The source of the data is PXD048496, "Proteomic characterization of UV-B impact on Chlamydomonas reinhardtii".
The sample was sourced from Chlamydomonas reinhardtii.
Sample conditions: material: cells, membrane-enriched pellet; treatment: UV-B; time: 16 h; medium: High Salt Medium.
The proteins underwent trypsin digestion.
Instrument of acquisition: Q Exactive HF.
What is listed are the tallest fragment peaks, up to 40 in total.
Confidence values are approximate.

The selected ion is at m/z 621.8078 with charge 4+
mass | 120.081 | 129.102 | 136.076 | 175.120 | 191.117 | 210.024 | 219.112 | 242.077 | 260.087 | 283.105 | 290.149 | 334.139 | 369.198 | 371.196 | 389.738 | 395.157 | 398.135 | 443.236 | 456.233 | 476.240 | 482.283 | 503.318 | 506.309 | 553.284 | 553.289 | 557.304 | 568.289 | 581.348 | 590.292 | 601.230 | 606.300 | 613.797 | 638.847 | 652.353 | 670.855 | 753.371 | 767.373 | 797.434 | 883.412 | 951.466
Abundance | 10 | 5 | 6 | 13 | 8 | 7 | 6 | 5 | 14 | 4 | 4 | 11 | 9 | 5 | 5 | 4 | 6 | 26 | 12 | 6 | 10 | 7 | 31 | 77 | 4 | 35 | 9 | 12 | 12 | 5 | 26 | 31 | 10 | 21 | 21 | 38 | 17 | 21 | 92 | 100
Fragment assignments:
175.120	y1
369.198	y3
456.233	y4
553.284	y5
652.353	y6
767.373	y7
951.466	y9
476.240	y9^2
568.289	y11^2
219.112	b2
290.149	b3
191.117	a2
120.081	imm(F)
Candidate: AFAAC[Carbamidomethyl]KPVAAFTGGPSPSDVPSGHR (0.90)
Modified residues: carbamidomethylation on C5 | Monoisotopic mass: 2483.2016 Da | Precursor mass error: +0.2 ppm | Explained intensity: 39% | Source protein: Histone deacetylase interacting domain-containing protein (CHLRE_03g180800v5, A0A2K3DXQ9) | Species: Chlamydomonas reinhardtii | Neutral mass: 2483.202 Da